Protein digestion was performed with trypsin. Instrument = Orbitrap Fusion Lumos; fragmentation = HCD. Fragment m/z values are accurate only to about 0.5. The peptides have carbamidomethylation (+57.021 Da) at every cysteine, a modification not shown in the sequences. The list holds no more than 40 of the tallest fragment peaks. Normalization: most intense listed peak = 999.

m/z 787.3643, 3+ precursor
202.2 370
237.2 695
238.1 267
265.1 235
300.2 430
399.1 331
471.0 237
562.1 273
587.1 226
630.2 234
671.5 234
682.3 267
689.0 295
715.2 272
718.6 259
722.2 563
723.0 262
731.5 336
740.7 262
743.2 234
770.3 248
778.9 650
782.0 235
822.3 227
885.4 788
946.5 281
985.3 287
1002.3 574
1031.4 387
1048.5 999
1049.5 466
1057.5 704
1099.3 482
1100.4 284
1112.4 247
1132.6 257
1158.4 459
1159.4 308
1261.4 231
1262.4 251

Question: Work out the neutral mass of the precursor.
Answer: The calculation (m/z − 1.00728) × 3 returns 2359.071 Da.

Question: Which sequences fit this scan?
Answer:
#1 TYGVR[Label:13C(6)15N(4)]PPSETYDVYCYVDR[Label:13C(6)15N(4)]: high

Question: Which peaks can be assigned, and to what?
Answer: y2 = 300.2, y3 = 399.1, y4 = 562.1, y5 = 722.2, y6 = 885.4, y8 = 1099.3, y9 = 1262.4, y10(2+) = 682.3, y17(2+) = 1048.5, b2 = 265.1, b5 = 587.1, b11 = 1261.4, b12(2+) = 689.0, b17(2+) = 1031.4, a2 = 237.2, y8+i = 1100.4

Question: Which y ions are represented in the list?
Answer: y2, y3, y4, y5, y6, y8, y9, y10 and y17.